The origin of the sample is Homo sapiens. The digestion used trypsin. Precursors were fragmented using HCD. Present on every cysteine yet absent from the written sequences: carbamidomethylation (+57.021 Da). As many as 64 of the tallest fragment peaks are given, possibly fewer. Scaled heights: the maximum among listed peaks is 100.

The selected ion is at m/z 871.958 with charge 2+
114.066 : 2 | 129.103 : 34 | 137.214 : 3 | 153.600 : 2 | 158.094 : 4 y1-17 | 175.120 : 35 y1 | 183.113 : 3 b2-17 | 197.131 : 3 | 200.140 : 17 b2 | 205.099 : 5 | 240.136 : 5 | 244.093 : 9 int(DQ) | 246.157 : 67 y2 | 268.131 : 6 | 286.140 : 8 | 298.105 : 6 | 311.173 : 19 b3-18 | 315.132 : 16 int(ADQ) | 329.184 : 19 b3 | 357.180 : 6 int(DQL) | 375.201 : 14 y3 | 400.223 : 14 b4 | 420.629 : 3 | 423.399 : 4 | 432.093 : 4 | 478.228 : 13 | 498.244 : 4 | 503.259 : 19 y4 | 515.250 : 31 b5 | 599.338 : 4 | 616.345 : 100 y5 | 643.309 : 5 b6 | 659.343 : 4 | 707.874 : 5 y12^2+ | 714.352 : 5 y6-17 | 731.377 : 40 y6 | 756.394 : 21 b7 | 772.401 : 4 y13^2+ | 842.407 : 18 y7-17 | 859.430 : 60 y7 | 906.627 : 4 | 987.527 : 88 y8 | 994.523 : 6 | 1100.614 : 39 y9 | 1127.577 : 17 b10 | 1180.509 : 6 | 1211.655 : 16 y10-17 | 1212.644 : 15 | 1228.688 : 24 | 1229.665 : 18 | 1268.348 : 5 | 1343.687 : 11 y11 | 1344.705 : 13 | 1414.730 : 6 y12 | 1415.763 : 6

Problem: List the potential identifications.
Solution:
1. AKEADQLKQDLQEAR [firm, 99%]

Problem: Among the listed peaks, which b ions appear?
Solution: b2, b3, b4, b5, b6, b7 and b10.

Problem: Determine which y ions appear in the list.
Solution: y1, y2, y3, y4, y5, y6, y7, y8, y9, y11, y12 and y13.